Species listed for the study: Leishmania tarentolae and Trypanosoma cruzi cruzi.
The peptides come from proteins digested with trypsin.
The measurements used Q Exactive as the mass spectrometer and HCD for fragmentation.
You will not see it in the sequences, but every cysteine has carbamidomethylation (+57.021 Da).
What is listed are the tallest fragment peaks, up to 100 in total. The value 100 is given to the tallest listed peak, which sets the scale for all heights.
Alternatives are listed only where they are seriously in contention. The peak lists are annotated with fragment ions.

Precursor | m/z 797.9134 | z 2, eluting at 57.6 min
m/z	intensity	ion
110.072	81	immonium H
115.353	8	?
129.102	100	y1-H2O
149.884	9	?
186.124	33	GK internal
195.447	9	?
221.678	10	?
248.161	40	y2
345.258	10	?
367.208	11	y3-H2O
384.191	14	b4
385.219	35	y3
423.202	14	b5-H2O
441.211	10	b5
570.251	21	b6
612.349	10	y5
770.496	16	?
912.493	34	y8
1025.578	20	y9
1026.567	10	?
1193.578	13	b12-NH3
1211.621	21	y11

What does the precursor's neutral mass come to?
The calculation (m/z − 1.00728) × 2 returns 1593.812 Da.

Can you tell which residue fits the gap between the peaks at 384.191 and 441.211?
The gap amounts to 57.020; the matching residue is glycine (G) at residue mass 57.021.

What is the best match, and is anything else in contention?
1. (pyro)-QSGKGELSNVNLHTK: very high

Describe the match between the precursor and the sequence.
Referenced to the computed m/z of 797.9128, the error is +0.7 ppm.